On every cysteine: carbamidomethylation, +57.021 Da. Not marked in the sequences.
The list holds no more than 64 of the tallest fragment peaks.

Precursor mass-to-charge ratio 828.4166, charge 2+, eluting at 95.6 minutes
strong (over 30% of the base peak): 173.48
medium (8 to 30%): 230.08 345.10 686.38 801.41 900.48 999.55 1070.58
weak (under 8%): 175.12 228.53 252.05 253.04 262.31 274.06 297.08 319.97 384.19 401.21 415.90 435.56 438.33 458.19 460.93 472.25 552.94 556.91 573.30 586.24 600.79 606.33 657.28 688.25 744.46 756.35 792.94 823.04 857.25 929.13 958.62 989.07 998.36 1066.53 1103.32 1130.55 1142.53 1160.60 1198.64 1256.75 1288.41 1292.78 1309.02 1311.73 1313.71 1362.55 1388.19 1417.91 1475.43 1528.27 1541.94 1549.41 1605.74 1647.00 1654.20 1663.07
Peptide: NDDLQAVVDLTAPER
Estimated probability: 99%
Elemental formula: C69H114N20O27
Precursor mass error: +1.5 ppm
Bonds covered: 12 of 14
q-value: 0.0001
Observed mass: 1654.819 Da
Residues the ladder does not order: N1-D2, P13-E14
Assignments:
m/z 175.12: y1
m/z 230.08: b2
m/z 345.10: b3
m/z 384.19: y3-NH3
m/z 401.21: y3
m/z 458.19: b4
m/z 472.25: y4
m/z 573.30: y5
m/z 586.24: b5
m/z 657.28: b6
m/z 686.38: y6
m/z 756.35: b7
m/z 801.41: y7
m/z 900.48: y8
m/z 999.55: y9
m/z 1070.58: y10
m/z 1198.64: y11
m/z 1311.73: y12

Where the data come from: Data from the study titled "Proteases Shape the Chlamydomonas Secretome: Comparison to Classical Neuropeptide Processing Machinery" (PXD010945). This sample is of Chlamydomonas reinhardtii origin. Soluble secretome of mating Chlamydomonas reinhardtii gametes (plus and minus mixed) was analysed to find proteases and cleaved extracellular matrix proteins such as pherophorins. Proteins were fractionated by SDS-PAGE gel slices and identified by LC-MS/MS. Runs are replicate secretome preparations without a comparison between conditions. Sample details: material: soluble secretome of mating gametes; extract: SDS-PAGE gel slice, tryptic digest. The peptides come from proteins digested with trypsin. The instrument in this experiment was Orbitrap Fusion; ions were fragmented by HCD.